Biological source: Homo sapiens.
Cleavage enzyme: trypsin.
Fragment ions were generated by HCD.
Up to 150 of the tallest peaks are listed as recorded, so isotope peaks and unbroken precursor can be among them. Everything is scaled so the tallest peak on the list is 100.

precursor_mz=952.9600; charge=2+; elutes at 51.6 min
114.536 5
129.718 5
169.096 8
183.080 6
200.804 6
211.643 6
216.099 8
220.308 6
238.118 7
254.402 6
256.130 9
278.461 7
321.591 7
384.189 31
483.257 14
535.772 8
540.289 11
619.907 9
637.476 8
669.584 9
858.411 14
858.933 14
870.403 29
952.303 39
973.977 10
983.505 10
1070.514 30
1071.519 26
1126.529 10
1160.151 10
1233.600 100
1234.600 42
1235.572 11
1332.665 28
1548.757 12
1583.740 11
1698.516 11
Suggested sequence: STPASQ(+0.98)VYSLNTDFAFR - 0.80 / STPASQVYSLNTDFAFR isolated at M+1 - 0.05
A deamidated peptide is hard to tell from a heavier isotope of the unmodified one.
Taxon: Homo sapiens
Fragment matches for the first candidate: internal NT 216.099, internal PAS 256.130, y8-H2O++ 483.257, y9++ 535.772, y4+ 540.289, y15++ 858.933, y7+ 870.403, y8+ 983.505, y9+ 1070.514, y9+ isotope 1071.519, y10+ 1233.600, y10+ isotope 1234.600, y11+ 1332.665, y13+ 1548.757, b15+ 1583.740